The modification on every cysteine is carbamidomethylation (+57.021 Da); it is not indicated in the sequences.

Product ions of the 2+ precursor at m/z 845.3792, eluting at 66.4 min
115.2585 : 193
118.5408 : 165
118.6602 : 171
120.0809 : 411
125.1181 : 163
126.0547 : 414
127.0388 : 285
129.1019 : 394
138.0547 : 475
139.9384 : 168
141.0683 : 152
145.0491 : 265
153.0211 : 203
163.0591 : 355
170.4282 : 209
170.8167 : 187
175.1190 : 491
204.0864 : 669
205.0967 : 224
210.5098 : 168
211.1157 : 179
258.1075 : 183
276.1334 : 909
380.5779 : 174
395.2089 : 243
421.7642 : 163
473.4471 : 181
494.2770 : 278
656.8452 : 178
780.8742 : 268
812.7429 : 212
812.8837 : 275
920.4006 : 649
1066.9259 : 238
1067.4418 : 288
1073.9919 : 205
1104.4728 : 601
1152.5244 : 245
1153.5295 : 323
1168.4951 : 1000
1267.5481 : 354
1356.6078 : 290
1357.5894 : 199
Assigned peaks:
m/z 175.1190: y1 +R
m/z 920.4006: y8
m/z 1067.4418: y9 +M(ox)
m/z 1168.4951: y10 +T
m/z 1267.5481: y11 +V
m/z 205.0967: b2 +GF
m/z 276.1334: b3 +A
m/z 120.0809: immonium F
Proposed sequence: GFAFVTM(ox)STNEDAQR
Match probability: 0.99
Theoretical neutral mass: 1688.7464 Da
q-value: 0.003
Protein match: RRM domain-containing protein (AXG93_3102s1600, A0A176W9H5)

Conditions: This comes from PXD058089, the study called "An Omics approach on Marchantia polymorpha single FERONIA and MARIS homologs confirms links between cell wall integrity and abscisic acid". Taxonomy: Marchantia polymorpha. Sample details: run type: fraction series; material: thallus with rhizoids; pooled conditions: Tak-1, Tak-2, Mpfer-1, Mpmri-1; extract: strong cation exchange fractionation; fraction: SCX fraction 6. Protein cleavage by trypsin. The measurements used Q Exactive Plus as the mass spectrometer and HCD for fragmentation.